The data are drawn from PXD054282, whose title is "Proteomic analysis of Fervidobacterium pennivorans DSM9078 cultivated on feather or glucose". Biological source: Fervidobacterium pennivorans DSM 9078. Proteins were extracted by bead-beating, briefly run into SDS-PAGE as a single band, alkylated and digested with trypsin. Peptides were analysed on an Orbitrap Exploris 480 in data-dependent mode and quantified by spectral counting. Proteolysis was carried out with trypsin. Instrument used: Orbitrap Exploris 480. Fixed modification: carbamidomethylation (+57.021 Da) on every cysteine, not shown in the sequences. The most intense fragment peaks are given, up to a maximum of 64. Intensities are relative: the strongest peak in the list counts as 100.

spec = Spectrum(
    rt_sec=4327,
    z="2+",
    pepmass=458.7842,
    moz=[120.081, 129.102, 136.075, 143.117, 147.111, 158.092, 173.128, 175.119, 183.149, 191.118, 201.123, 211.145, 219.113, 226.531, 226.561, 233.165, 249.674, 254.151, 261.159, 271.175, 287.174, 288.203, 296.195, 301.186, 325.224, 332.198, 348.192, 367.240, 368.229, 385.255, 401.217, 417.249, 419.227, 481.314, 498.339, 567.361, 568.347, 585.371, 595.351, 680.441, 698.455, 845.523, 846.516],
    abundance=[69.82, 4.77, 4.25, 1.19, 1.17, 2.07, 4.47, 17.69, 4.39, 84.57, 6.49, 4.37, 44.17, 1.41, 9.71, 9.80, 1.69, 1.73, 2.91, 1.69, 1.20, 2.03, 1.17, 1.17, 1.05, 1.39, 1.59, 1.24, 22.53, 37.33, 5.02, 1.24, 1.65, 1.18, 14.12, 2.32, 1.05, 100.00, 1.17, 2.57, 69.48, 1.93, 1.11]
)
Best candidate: AFISIPIR
Assignment confidence: 0.99
Mods: none
Monoisotopic mass: 915.5542 Da
Cleavages seen: 7 of 7
Protein: Diguanylate cyclase (GGDEF) domain-containing protein (Ferpe_1667, H9UDY2)
Neutral mass: 915.554 Da
Order taken from the database: none
Identified fragments: Imm-F = 120.081 | y1-NH3+ = 158.092 | internal-IS-CO = 173.128 | y1+ = 175.119 | internal-IP-CO = 183.149 | a2+ = 191.118 | internal-IS = 201.123 | internal-IP = 211.145 | b2+ = 219.113 | internal-FI-CO = 233.165 | y4++ = 249.674 | internal-FI = 261.159 | y2-NH3+ = 271.175 | y2+ = 288.203 | b3+ = 332.198 | internal-FIS = 348.192 | y3-NH3+ = 368.229 | y3+ = 385.255 | b4-H2O+ = 401.217 | b4+ = 419.227 | y4-NH3+ = 481.314 | y4+ = 498.339 | y5-H2O+ = 567.361 | y5-NH3+ = 568.347 | y5+ = 585.371 | y6-H2O+ = 680.441 | y6+ = 698.455 | y7+ = 845.523